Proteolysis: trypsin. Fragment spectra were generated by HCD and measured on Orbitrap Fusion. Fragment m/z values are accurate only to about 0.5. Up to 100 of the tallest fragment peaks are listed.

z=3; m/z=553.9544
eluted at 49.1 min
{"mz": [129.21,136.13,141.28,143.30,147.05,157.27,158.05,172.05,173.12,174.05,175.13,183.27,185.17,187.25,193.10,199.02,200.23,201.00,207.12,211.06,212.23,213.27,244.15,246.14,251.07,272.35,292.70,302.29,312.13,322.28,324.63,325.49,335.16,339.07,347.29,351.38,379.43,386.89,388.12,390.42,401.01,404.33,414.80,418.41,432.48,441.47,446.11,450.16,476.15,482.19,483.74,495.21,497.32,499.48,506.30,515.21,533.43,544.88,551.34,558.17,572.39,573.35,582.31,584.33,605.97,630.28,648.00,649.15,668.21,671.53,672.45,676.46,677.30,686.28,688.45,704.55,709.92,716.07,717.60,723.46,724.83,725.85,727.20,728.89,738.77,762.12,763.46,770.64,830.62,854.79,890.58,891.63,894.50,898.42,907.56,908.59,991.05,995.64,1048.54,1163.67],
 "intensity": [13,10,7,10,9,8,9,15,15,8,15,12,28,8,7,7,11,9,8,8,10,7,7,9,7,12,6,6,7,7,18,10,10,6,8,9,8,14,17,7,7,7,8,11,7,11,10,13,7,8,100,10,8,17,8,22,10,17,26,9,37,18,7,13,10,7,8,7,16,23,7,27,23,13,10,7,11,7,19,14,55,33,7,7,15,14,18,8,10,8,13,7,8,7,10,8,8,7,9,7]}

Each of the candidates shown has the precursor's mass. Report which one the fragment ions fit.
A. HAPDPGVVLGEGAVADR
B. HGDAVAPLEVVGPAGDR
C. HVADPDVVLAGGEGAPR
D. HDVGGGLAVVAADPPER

B
Matching b and y ions: 7 for A, 20 for B, 9 for C and 7 for D.

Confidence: 99%
Assigned peaks:
ion	m/z
y(1)-H2O	157.27
y(1)	175.13
y(3)	347.29
y(4)	418.41
b(9)++	446.11
y(9)++	450.16
b(10)++	495.21
y(5)-H2O	497.32
y(5)	515.21
b(11)++	544.88
b(6)	551.34
y(6)	572.39
b(7)-H2O	630.28
y(7)	671.53
y(7) 13C	672.45
b(15)++	686.28
y(15)-H2O++ or y(15)-NH3++	724.83
y(16)++	762.12
y(8)	770.64
b(9)	890.58
b(9) 13C	891.63
y(12)-NH3	1163.67